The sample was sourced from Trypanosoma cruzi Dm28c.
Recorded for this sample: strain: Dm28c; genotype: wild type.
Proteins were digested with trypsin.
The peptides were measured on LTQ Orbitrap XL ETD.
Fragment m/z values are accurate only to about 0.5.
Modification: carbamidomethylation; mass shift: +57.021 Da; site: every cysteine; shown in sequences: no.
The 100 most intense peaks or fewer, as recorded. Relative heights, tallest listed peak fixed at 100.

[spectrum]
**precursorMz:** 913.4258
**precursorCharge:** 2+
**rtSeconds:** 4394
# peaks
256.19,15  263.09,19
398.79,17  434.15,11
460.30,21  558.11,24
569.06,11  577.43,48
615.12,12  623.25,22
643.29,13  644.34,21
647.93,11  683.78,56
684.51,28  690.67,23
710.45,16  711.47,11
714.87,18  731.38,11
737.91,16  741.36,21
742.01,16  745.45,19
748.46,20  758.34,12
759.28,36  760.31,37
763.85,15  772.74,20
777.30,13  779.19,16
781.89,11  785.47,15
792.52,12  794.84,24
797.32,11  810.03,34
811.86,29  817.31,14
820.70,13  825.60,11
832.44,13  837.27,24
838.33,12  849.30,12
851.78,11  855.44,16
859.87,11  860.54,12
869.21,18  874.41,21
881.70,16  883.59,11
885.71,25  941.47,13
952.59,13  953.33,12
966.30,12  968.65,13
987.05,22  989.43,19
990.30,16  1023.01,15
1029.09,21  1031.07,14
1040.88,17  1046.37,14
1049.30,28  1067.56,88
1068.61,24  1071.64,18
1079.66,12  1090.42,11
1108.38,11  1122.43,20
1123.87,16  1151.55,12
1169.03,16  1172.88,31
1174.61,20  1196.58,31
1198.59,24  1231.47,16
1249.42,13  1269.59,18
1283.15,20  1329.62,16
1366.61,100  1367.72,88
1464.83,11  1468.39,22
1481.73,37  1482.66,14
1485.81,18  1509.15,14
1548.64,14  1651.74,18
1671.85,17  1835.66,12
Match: GSAEDPAMDDFIFALAR (99%)
Molecular formula: C80H120N20O27S | Calculated mass: 1824.8352 Da | Matched intensity: 34% | Backbone bonds with an ion: 9 of 16 | Protein match: Uncharacterized protein (TCDM_07005, V5AVG5) | Location: 279-295 | Species: Trypanosoma cruzi | Order taken from the database: G1-E4, F11-I12, F13-A16
Fragment annotation: 460.30 is b5+, 577.43 is y5+, 683.78 is y12++, 741.36 is y13++ or b8-H2O+, 759.28 is b8+, 874.41 is b9+, 952.59 is y8+, 989.43 is b10+, 1067.56 is y9+, 1068.61 is y9+ isotope, 1108.38 is a11+, 1198.59 is y10+, 1231.47 is b12-H2O+, 1249.42 is b12+, 1269.59 is y11+, 1366.61 is y12+, 1367.72 is y12+ isotope, 1481.73 is y13+, 1482.66 is y13+ isotope, 1651.74 is b16+